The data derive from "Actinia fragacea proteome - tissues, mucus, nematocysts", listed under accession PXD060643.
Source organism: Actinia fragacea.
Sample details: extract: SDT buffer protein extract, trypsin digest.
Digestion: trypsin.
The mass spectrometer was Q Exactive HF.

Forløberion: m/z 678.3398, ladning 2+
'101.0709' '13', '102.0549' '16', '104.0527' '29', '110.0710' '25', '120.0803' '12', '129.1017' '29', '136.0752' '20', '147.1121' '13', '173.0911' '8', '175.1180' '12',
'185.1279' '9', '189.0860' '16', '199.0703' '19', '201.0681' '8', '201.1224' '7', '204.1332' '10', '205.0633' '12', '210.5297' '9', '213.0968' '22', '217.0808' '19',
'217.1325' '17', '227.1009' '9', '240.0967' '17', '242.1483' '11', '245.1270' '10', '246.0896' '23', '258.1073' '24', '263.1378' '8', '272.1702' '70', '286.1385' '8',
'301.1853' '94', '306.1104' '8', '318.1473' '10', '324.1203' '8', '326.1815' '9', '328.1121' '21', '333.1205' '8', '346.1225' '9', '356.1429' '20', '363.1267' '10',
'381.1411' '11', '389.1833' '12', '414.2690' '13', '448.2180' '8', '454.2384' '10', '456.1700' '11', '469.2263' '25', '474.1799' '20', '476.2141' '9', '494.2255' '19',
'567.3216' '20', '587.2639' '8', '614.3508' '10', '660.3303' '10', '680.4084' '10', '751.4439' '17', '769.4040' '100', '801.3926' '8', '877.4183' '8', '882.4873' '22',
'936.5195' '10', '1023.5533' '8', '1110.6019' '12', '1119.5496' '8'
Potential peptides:
1) DTEQIPEELPGK | 99%
Modifications: none; Error: +2.5 ppm; Bond coverage: 8 of 11; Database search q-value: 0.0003; Observed mass: 1354.665 Da
Marked peaks:
'101.0709' '13' = imm. Q, '102.0549' '16' = imm. E, '104.0527' '29' = n/a, '110.0710' '25' = n/a, '120.0803' '12' = n/a, '129.1017' '29' = y1-H2O, '136.0752' '20' = n/a, '147.1121' '13' = y1, '173.0911' '8' = n/a, '175.1180' '12' = n/a,
'185.1279' '9' = n/a, '189.0860' '16' = a2, '199.0703' '19' = b2-H2O, '201.0681' '8' = n/a, '201.1224' '7' = n/a, '204.1332' '10' = y2, '205.0633' '12' = n/a, '210.5297' '9' = n/a, '213.0968' '22' = n/a, '217.0808' '19' = b2,
'217.1325' '17' = n/a, '227.1009' '9' = n/a, '240.0967' '17' = n/a, '242.1483' '11' = n/a, '245.1270' '10' = n/a, '246.0896' '23' = n/a, '258.1073' '24' = n/a, '263.1378' '8' = n/a, '272.1702' '70' = n/a, '286.1385' '8' = n/a,
'301.1853' '94' = y3, '306.1104' '8' = n/a, '318.1473' '10' = n/a, '324.1203' '8' = n/a, '326.1815' '9' = n/a, '328.1121' '21' = b3-H2O, '333.1205' '8' = n/a, '346.1225' '9' = b3, '356.1429' '20' = internal PEE, '363.1267' '10' = n/a,
'381.1411' '11' = n/a, '389.1833' '12' = n/a, '414.2690' '13' = y4, '448.2180' '8' = n/a, '454.2384' '10' = n/a, '456.1700' '11' = b4-H2O, '469.2263' '25' = internal IPEE, '474.1799' '20' = b4, '476.2141' '9' = n/a, '494.2255' '19' = n/a,
'567.3216' '20' = n/a, '587.2639' '8' = b5, '614.3508' '10' = n/a, '660.3303' '10' = n/a, '680.4084' '10' = n/a, '751.4439' '17' = n/a, '769.4040' '100' = y7, '801.3926' '8' = n/a, '877.4183' '8' = n/a, '882.4873' '22' = y8,
'936.5195' '10' = n/a, '1023.5533' '8' = n/a, '1110.6019' '12' = n/a, '1119.5496' '8' = n/a